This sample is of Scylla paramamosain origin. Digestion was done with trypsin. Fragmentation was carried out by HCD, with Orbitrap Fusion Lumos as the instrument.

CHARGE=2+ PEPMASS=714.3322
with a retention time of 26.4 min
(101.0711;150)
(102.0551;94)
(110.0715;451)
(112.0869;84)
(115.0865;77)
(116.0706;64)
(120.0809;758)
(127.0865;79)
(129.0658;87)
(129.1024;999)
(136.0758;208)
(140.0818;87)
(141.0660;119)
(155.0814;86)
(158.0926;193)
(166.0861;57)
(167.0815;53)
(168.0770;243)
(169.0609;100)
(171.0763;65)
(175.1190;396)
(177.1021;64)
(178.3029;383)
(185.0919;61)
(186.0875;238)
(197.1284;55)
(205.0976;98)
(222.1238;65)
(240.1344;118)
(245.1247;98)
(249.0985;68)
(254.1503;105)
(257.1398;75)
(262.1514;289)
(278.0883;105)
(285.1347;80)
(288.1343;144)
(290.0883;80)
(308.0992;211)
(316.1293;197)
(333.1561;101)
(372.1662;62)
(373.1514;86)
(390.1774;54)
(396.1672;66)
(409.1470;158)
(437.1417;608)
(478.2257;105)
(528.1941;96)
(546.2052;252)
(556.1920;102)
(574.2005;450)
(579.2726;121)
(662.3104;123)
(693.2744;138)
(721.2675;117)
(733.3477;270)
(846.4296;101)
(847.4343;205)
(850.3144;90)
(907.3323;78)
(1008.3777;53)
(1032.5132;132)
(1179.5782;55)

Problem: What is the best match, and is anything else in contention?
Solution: QGFGQLAM[Oxidation]TSESR [99%]

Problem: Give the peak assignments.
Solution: {"120.0809": "imm F", "175.1190": "y1+", "262.1514": "y2+", "733.3477": "y7-CH4SO+", "168.0770": "b2-H2O+", "186.0875": "b2+", "316.1293": "b3-NH3+", "158.0926": "a2+", "101.0711": "a1+", "662.3104": "y6-CH4SO+", "579.2726": "y5+", "478.2257": "y4+", "333.1561": "b3+", "846.4296": "y8-CH4SO+", "169.0609": "b2-NH3+", "245.1247": "y2-NH3+", "102.0551": "imm E", "373.1514": "b4-NH3+", "112.0869": "imm R-NH3", "372.1662": "b4-H2O+", "390.1774": "b4+"}

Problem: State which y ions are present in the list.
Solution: y1, y2, y4 and y5.